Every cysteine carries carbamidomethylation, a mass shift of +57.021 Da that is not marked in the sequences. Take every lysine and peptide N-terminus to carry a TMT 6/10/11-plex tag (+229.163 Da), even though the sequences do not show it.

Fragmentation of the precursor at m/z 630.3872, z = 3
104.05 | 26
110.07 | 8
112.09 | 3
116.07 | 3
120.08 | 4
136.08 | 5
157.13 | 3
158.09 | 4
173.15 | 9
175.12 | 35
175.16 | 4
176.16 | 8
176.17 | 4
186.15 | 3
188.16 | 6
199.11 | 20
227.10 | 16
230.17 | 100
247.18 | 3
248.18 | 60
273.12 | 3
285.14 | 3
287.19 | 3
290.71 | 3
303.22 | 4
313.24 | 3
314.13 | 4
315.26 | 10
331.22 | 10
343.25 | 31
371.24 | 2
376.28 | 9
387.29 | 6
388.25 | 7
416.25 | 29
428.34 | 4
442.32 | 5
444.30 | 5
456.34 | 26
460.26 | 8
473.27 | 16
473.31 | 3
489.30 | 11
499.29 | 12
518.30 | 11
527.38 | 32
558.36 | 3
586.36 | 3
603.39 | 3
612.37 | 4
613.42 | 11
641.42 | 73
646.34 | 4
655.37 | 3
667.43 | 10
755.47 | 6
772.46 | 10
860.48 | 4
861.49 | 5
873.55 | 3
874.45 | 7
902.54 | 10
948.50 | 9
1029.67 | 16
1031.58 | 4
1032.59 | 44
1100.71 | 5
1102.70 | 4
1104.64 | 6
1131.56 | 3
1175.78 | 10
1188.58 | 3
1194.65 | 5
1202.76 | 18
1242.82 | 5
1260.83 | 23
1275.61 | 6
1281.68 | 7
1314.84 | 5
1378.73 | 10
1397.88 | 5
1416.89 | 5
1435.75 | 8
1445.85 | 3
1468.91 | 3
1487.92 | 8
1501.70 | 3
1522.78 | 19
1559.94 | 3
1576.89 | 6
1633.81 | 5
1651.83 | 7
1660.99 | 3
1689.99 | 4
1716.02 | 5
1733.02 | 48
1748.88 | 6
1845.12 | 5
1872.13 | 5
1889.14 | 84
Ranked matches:
#1 TILKDATLTALDR (confidence 90%)
Modifications: only the fixed ones | Calculated mass: 1888.1399 Da | Intensity explained: 25% | Cleavages seen: 6 of 12 | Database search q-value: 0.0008 | Source protein: Trifunctional enzyme subunit alpha, mitochondrial (HADHA, P40939)
Fragment assignments:
  112.09 immonium R-NH3
  158.09 y_1-NH3+
  175.12 y_1+
  230.17 tag ion
  273.12 y_2-NH3+
  303.22 a_1+
  331.22 b_1+
  444.30 b_2+
  860.48 y_8+
  1029.67 b_5+
  1100.71 b_6+
  1314.84 b_8+
  1397.88 b_9-H2O+
  1445.85 y_11+
  1468.91 b_10-H2O+
  1889.14 precursor+

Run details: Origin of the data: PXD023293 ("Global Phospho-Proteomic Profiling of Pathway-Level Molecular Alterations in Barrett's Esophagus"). Material from Homo sapiens was analysed. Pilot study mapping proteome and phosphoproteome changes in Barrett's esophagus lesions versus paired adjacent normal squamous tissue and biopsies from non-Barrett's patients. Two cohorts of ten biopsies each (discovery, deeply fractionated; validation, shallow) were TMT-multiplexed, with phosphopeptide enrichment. Sample details: material: esophageal biopsy; multiplexed: Barrett's esophagus, paired adjacent normal and non-Barrett's control biopsies. enzyme=trypsin. The peptides were measured on Q Exactive HF-X. Fragments with a clear isotope pattern were recalculated as singly charged ions.